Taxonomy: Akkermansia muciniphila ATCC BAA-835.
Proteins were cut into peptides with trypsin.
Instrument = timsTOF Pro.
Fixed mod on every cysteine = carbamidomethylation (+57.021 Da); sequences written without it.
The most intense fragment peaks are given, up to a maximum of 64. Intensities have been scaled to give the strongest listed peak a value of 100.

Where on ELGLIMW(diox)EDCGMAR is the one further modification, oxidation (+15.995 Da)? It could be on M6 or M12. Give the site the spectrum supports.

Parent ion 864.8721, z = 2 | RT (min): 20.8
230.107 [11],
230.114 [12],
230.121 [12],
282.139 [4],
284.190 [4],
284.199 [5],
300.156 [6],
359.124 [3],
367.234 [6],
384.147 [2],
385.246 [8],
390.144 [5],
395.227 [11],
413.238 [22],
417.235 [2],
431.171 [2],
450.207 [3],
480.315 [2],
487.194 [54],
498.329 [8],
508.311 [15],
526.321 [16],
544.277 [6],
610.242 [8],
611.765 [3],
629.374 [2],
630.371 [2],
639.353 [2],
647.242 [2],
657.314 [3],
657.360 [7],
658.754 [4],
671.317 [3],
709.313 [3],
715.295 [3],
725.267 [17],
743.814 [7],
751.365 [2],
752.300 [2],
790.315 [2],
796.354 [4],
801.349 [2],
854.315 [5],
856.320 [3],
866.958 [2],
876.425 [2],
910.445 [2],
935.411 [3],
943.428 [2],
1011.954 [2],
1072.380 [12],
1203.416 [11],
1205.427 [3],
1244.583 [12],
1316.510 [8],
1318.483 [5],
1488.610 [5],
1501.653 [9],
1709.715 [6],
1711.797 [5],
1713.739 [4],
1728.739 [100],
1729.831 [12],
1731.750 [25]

The site is M12: ELGLIMW(diox)EDCGM(ox)AR. Placement on M12 fits y5 at 610.242, y6 at 725.267 and y8 at 1072.380; placement on M6 does not.

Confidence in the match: 90%
Peaks accounted for:
300.156: b3
385.246: a4
395.227: b4-H2O
413.238: b4
450.207: y4
498.329: a5
508.311: b5-H2O
526.321: b5
610.242: y5
639.353: b6-H2O
657.360: b6
658.754: y10 2+
715.295: y11 2+
725.267: y6
743.814: y12 2+
790.315: y7-CH4SO
854.315: y7
1072.380: y8
1203.416: y9
1316.510: y10
1728.739: precursor